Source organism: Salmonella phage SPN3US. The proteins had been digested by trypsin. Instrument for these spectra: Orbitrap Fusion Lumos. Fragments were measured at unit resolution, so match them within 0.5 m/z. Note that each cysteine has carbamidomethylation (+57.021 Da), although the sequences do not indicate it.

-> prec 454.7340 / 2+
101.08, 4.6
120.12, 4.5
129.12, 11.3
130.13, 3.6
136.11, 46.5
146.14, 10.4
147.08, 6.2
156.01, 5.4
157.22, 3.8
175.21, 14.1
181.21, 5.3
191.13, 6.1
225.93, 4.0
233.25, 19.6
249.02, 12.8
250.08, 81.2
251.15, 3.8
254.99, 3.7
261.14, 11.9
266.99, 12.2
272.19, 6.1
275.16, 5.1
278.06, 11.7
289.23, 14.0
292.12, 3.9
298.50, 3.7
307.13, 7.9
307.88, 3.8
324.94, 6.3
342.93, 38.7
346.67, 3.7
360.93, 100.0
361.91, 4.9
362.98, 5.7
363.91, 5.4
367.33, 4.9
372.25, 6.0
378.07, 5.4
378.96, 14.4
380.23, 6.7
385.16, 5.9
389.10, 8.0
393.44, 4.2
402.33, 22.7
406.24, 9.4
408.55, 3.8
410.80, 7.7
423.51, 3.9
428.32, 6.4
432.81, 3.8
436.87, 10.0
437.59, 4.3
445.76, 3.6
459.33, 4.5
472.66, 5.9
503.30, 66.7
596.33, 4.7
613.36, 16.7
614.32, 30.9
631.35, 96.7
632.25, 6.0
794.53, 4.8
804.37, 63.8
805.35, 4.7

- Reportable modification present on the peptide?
  Modifications to report: none.

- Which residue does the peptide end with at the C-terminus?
  R, arginine.

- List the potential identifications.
  NYQTLNR
Probability correct: 0.99

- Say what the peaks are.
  [(631.35, "y5"), (250.08, "a2"), (503.30, "y4"), (136.11, "imm. Y"), (402.33, "y3"), (613.36, "y5-H2O"), (175.21, "y1"), (289.23, "y2"), (261.14, "b2-NH3"), (278.06, "b2"), (406.24, "b3"), (389.10, "b3-NH3 or y6-H2O++"), (272.19, "y2-NH3"), (632.25, "y5 isotope"), (794.53, "y6")]